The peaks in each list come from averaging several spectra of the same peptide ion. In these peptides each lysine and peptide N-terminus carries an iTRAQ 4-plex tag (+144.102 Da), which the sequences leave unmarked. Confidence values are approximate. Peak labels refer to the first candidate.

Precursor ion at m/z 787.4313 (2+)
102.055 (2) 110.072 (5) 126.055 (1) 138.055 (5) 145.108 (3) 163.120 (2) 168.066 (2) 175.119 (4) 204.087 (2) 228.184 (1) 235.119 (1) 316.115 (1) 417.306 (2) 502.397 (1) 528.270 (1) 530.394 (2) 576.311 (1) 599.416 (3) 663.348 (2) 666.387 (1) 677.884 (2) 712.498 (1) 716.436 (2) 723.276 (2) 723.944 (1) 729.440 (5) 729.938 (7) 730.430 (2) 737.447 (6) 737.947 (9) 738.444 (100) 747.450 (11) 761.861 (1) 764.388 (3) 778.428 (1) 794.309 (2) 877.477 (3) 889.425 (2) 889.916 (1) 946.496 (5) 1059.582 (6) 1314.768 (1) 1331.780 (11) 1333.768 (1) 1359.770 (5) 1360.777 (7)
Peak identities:
| m/z | ion |
|---|---|
| 175.119 | y1 +R |
| 576.311 | y5 |
| 663.348 | y6 +S |
| 764.388 | y7 +T |
| 877.477 | y8 +L |
| 417.306 | b1 +K |
| 530.394 | b2 +L |
| 946.496 | y9-H3PO4 |
| 1059.582 | y10-H3PO4 |
| 599.416 | b3-H3PO4 |
| 712.498 | b4-H3PO4 |
| 502.397 | a2 |
| 738.444 | precursor-H3PO4++ |
| 778.428 | precursor-H2O++ |
| 145.108 | whole tag |
Possible identities:
  KLS(ph)LTSSLNSR [0.99]
Mods: phosphorylation on S3
Elemental formula: C58[13C]6H117N18[15N]2O23P
Protein: Ras-specific guanine nucleotide-releasing factor 2 (Rasgrf2, P70392)
Location: 743-753
Organism: Mus musculus
Stretches of unproven order: S7-S10

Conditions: Biological source: Mus musculus. Fragmentation method: HCD.